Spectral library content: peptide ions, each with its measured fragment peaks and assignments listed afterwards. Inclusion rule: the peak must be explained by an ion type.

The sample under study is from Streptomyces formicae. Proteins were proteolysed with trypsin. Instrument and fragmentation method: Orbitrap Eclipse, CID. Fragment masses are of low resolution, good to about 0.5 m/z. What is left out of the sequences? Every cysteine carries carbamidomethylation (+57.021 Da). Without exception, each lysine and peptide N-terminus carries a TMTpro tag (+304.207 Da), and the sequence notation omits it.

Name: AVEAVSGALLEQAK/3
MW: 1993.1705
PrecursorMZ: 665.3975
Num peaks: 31
451.32 88 y1
452.31 10 y1 M+1
495.28 27 b8 2+
504.36 2 y2-H2O
522.36 41 y2
523.38 6 y2 M+1
551.84 57 b9 2+
604.33 2 b3
608.36 53 b10 2+
632.42 2 y3-H2O
647.37 10 a4
650.42 20 y3
651.56 7 y3 M+1
672.93 17 b11 2+
675.35 2 b4
761.44 4 y4-H2O
762.40 5 y4-NH3
772.43 100 b13 2+
774.46 11 b5
775.45 3 b5 M+1
779.50 18 y4
780.31 2 y4 M+1
861.47 4 b6
862.49 2 b6 M+1
892.53 6 y5
989.56 6 b8
990.59 2 b8 M+1
1102.68 8 b9
1103.61 3 b9 M+1
1133.58 11 y8
1215.72 3 b10
Certainty: 99%

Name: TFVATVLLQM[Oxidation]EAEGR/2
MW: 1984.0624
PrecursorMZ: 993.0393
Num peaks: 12
406.24 36 b1
553.37 51 b2
652.40 97 b3
824.44 57 b5
905.54 50 b6-H2O
923.50 76 b6
1036.67 88 b7
1149.67 61 b8
1262.63 80 y11
1277.78 43 b9
1333.68 100 y12
1579.84 91 y14
Certainty: 99%

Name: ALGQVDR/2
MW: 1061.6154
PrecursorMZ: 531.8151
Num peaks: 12
175.09 25 y1
273.08 9 y2-NH3
376.21 16 b1
489.40 16 b2
517.23 6 y4
522.89 50 prec-H2O 2+
574.35 8 y5
669.46 7 y6-H2O
674.46 20 b4
687.38 16 y6
773.53 19 b5
888.52 100 b6
Certainty: 98%